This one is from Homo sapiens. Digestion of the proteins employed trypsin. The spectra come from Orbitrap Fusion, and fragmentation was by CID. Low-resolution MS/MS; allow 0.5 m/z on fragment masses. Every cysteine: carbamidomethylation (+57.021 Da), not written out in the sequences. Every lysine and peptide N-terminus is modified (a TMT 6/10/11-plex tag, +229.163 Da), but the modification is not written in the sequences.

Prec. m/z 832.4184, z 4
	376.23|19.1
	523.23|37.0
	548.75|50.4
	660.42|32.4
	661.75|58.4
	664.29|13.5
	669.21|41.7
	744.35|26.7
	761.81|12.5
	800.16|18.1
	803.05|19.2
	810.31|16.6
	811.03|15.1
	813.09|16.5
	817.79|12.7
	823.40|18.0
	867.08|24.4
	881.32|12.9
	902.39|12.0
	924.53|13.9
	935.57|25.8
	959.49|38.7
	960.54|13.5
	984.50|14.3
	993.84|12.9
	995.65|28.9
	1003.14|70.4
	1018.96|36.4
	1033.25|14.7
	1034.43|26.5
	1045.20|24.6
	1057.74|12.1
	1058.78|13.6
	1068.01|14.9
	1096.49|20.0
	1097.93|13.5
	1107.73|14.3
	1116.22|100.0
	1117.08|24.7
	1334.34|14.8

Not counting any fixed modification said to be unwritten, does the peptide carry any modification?
Modifications to report: none.

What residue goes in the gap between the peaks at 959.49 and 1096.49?
gap=137.00; residue=histidine (H); residue mass=137.06

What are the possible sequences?
  VVEECLHPEPNAQQEVGTCFLHFK (probable)

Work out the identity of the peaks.
376.23	y1
523.23	y2
548.75	b7²⁺
660.42	y3
661.75	b9²⁺
669.21	y15³⁺ or y9²⁺
744.35	y17³⁺
803.05	b12²⁺
867.08	b13²⁺
881.32	y20³⁺
935.57	b22³⁺
959.49	b6
960.54	b6 13C
984.50	b23³⁺
995.65	b15²⁺
1003.14	y15²⁺
1045.20	b16²⁺
1068.01	y16²⁺
1096.49	b7
1116.22	y17²⁺
1334.34	b21²⁺

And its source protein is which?
Phosphatidylinositol 3,4,5-trisphosphate-dependent Rac exchanger 2 protein (PREX2, Q70Z35), residues 90 to 113.